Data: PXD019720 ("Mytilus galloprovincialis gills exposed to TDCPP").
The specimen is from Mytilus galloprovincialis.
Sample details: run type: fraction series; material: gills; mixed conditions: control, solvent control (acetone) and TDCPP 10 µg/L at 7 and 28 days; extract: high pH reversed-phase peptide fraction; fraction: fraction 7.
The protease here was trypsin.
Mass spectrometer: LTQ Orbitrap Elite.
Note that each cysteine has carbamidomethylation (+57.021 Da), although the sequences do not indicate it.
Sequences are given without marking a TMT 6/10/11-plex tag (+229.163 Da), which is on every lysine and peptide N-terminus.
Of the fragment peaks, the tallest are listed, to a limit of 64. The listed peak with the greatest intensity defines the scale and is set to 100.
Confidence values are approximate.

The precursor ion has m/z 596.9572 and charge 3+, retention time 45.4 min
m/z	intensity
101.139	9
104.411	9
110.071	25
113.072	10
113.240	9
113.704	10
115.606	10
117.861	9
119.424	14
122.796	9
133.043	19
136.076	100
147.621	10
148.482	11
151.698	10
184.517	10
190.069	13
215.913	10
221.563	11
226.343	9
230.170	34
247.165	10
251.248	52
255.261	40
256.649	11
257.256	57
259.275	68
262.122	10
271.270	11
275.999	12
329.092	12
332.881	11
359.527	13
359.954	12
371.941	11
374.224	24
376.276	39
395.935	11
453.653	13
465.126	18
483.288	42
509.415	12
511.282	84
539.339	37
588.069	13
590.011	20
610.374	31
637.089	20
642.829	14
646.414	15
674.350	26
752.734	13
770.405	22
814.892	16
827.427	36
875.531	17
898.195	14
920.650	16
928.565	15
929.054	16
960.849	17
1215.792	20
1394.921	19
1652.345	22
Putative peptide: GSHYCQGCAYK
Probability correct: 99%
Next best: nothing close
Mods: only the fixed ones
Monoisotopic mass: 1787.8489 Da
Error: +0.5 ppm
Intensity explained: 39%
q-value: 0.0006
From protein: Cysteine-rich PDZ-binding protein (MGAL_10B012648, A0A8B6ES31)
Location: 67-77
Organism: Mytilus galloprovincialis
Observed mass: 1787.850 Da
Order not fixed by the main ion series: G1-S2, C5-Q6
Marked peaks:
mz,ion
110.071,imm H
133.043,imm C(cam)
136.076,imm Y
230.170,tag ion
374.224,b2
376.276,y1
483.288,a3
511.282,b3
539.339,y2
610.374,y3
674.350,b4
770.405,y4
827.427,y5